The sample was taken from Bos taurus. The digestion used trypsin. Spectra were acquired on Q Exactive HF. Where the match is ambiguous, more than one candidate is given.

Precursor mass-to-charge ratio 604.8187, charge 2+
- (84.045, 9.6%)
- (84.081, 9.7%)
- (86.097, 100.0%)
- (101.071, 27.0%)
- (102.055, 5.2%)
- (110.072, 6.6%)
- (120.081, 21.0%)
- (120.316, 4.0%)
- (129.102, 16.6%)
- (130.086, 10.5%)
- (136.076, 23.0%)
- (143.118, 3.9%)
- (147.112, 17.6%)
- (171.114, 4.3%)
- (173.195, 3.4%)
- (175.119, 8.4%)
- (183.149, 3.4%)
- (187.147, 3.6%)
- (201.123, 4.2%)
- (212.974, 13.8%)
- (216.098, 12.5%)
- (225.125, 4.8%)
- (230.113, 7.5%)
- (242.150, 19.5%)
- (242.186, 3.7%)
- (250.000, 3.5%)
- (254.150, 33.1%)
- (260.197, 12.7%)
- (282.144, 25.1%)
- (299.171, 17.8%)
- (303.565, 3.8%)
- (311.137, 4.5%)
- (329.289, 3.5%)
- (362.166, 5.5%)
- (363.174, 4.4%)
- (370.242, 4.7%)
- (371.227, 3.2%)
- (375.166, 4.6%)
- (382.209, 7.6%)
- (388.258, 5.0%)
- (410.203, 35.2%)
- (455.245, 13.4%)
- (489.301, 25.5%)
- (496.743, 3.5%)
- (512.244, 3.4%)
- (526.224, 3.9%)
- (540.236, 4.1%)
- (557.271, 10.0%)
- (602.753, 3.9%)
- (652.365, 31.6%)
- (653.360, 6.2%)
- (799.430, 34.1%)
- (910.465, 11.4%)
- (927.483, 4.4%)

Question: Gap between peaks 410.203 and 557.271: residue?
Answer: Between the peaks lies a gap of 147.068, matching phenylalanine (F), for which the residue mass is 147.068.

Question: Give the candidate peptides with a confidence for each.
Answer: [Gln->pyro-Glu]-QGIQFYTQLK, probability 0.99

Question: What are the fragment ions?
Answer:
y1 147.112
y2 260.197
y3 388.258
y4 489.301
y5 652.365
y6 799.430
y7 927.483
b3 282.144
b4 410.203
b5 557.271
y1-H2O 129.102
y1-NH3 130.086
y2-H2O 242.186
y3-H2O 370.242
y3-NH3 371.227
y7-NH3 910.465
y7-H2O 2+ 455.245
b5-NH3 540.236
a1 84.045
a3 254.150
a4 382.209
internal-GI-CO 143.118
internal-GI 171.114
internal-TQ 230.113
internal-IQ 242.150
internal-GIQ 299.171
internal-FY 311.137
K-NH3 immonium 84.081
L/I immonium 86.097
Q immonium 101.071
F immonium 120.081
Y immonium 136.076

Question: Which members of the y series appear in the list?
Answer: y1, y2, y3, y4, y5, y6 and y7.

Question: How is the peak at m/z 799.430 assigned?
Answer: The annotation at m/z 799.430 is y6, which stands for the last 6 residues (FYTQLK), charge 1+.

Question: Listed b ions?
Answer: b3, b4 and b5.